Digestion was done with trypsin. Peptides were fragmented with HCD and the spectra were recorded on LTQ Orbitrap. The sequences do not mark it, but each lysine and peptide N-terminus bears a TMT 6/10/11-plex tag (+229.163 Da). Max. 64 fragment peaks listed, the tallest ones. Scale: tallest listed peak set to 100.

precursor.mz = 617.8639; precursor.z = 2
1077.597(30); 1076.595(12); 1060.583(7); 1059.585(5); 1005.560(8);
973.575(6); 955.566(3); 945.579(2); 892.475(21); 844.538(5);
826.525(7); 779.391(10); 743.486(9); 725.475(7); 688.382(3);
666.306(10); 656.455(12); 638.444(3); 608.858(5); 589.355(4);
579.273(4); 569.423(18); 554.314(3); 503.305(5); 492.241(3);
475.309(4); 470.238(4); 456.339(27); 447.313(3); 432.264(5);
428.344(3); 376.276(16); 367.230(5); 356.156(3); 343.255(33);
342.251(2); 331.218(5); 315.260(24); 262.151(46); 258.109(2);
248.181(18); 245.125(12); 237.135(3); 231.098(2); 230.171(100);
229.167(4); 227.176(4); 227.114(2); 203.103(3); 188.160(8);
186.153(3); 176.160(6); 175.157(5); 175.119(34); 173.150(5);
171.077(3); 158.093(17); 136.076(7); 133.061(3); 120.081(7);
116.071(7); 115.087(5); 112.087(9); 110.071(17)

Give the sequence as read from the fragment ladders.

With m/z 617.8639 and charge 2+, the precursor has a neutral mass of 1233.713 Da.

y ladder, starting at 19.018 for water plus a proton, read from the C-terminus:
y1 175.119: +156.101 = R
y2 262.151: +87.032 = S
y4 492.241: +230.090 = a gap that may be E + T, or M + V (this step gives no order)
y5 579.273: +87.032 = S
y6 666.306: +87.033 = S
y7 779.391: +113.085 = L/I
y8 892.475: +113.084 = L/I
Subtracting the last y ion from MH+: 342.25 = L/I with the terminal +229.16

Series: b; read from: N-terminus; start: a proton (1.007):
b1 343.255: +342.248 = L/I with the terminal +229.16
b2 456.339: +113.084 = L/I
b3 569.423: +113.084 = L/I
b4 656.455: +87.032 = S
b5 743.486: +87.031 = S
b6 844.538: +101.052 = T
b7 973.575: +129.037 = E
Remainder from the last b ion to MH+ minus water: 243.13 = a gap that may be R + S (this step gives no order)

The matched peptide reads ILLSSTESR and has a calculated mass of 1233.713 Da. Caveat: nothing in these steps tells L from I.

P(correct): 99%
Identified fragments: 112.087 -> imm(R-17); 158.093 -> y1-17; 175.119 -> y1; 203.103 -> TE-28 internal; 227.176 -> LL internal; 230.171 -> cleaved tag; 231.098 -> TE internal; 245.125 -> y2-17; 262.151 -> y2; 315.260 -> a1; 343.255 -> b1; 428.344 -> a2; 456.339 -> b2; 492.241 -> y4; 569.423 -> b3; 579.273 -> y5; 608.858 -> parent-18^2+; 638.444 -> b4-18; 656.455 -> b4; 666.306 -> y6; 725.475 -> b5-18; 743.486 -> b5; 779.391 -> y7; 826.525 -> b6-18; 844.538 -> b6; 892.475 -> y8; 945.579 -> a7; 955.566 -> b7-18; 973.575 -> b7